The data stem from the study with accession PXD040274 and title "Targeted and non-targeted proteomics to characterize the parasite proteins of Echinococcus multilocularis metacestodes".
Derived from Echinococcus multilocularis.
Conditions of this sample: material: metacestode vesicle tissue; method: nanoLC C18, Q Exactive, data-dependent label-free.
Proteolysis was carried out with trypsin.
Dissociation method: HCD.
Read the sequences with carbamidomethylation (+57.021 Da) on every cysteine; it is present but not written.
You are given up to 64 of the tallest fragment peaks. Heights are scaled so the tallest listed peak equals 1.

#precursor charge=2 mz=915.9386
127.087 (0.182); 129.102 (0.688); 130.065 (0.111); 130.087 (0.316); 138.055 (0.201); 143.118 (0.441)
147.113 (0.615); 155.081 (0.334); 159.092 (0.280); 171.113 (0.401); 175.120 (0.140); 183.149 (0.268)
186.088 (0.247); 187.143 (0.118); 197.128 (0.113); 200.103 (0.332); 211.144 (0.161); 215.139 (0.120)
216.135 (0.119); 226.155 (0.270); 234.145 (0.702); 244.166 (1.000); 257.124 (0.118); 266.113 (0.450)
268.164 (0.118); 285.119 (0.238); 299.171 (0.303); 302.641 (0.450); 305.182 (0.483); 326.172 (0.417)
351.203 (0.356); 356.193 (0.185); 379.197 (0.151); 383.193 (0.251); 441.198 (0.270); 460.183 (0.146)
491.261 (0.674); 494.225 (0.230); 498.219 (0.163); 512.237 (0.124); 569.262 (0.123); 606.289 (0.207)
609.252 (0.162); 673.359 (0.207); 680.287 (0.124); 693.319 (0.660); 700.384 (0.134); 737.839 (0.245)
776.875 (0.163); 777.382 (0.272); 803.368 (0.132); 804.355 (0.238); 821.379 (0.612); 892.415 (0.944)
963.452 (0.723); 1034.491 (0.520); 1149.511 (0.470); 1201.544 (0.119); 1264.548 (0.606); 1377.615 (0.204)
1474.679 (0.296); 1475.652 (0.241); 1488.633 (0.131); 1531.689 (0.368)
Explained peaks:
147.113  y1+ +K
244.166  y2+ +P
215.139  b2+ +LT
1201.544  b10+
1488.633  b13+ +SAE
129.102  y1-H2O+
130.087  y1-NH3+
226.155  y2-H2O+
197.128  b2-H2O+
326.172  b3-H2O+
187.143  a2+
ID: LTEESDEHLFSAEVPK 90%
Chemical formula: C80H123N19O30 | Error: -3.1 ppm | Share of listed intensity explained: 19% | Protein's organism: Echinococcus multilocularis | Measured neutral mass: 1829.863 Da | Order not shown by the fragments: L1-T2, E3-F10, S11-E13